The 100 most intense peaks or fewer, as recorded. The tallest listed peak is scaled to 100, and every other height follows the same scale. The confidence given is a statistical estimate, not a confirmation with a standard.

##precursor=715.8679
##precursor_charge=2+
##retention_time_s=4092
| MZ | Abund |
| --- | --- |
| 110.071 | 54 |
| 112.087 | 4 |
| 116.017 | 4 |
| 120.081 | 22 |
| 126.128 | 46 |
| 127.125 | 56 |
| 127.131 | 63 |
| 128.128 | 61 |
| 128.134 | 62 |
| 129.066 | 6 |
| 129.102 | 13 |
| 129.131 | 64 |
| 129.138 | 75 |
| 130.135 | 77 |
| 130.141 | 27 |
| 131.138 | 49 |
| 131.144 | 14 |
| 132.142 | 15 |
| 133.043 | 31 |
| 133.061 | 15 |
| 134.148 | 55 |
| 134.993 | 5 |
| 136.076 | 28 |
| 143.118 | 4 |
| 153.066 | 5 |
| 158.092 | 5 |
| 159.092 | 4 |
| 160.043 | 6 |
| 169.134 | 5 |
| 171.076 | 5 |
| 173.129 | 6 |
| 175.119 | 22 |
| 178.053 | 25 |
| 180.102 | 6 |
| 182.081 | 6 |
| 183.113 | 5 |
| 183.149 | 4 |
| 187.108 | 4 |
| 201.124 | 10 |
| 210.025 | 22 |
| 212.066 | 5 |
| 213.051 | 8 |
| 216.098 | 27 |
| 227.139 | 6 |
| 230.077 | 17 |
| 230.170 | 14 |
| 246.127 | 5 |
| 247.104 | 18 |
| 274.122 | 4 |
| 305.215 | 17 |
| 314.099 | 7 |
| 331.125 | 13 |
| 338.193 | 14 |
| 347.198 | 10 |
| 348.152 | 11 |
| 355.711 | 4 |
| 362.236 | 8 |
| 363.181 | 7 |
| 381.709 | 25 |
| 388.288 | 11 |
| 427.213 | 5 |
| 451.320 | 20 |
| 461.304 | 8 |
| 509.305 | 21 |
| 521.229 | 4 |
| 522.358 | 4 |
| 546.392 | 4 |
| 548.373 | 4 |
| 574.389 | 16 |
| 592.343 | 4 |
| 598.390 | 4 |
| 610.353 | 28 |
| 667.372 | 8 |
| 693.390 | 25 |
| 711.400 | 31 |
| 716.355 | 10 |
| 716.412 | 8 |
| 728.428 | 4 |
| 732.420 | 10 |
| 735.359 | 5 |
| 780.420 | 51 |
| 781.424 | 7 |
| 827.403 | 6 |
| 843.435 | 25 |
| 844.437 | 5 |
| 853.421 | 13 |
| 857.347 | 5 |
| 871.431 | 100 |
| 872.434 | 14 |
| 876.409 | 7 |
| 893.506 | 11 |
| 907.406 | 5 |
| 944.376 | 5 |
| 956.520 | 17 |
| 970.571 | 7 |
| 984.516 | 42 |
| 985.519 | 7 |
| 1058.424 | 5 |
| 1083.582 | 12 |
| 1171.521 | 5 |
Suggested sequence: (+304.21)-GFTTC(+57.02)IVTNN 0.99
Modified residues: a TMTpro tag on the N-terminus and carbamidomethylation on C5 | Theoretical neutral mass: 1429.7196 Da | Share of listed intensity explained: 64% | Cleavages seen: 8 of 9 | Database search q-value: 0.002 | Source protein: Bifunctional epoxide hydrolase 2 (Ephx2, P34914) | Residues: 116-125 | Species: Mus musculus | Observed mass: 1429.721 Da | Peptide ends: one end was not made by the enzyme | Order taken from the database: none
Peak identities: [(120.08, "imm F"), (126.13, "tag reporter"), (127.13, "tag reporter"), (127.13, "tag reporter"), (128.13, "tag reporter"), (128.13, "tag reporter"), (129.13, "tag reporter"), (129.14, "tag reporter"), (130.14, "tag reporter"), (130.14, "tag reporter"), (131.14, "tag reporter"), (131.14, "tag reporter"), (132.14, "tag reporter"), (133.04, "imm C(cam)"), (134.15, "tag reporter"), (230.08, "y2-NH3"), (247.10, "y2"), (305.22, "whole tag"), (331.13, "y3-NH3"), (348.15, "y3"), (362.24, "b1"), (509.31, "b2"), (592.34, "b3-H2O"), (610.35, "b3"), (693.39, "b4-H2O"), (711.40, "b4"), (843.44, "a5"), (844.44, "a5 isotope"), (853.42, "b5-H2O"), (871.43, "b5"), (872.43, "b5 isotope"), (956.52, "a6"), (984.52, "b6"), (985.52, "b6 isotope"), (1083.58, "b7")]

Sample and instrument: The study's record names Acyrthosiphon pisum and Mus musculus. Conditions of this sample: material: tissue membrane protein fraction (pooled TMT mix of six tissues); tmt channels: kidney, heart, brain, liver, brown adipose tissue, white adipose tissue (2 replicates each), tissue mixture; extract: SDC-ACE enriched de-palmitoylated peptides; method: TMTpro labelling, high pH RP fractionation, Orbitrap Exploris 480, HCD; fraction: high pH fraction 04. The protease here was trypsin. How were the ions fragmented? By HCD.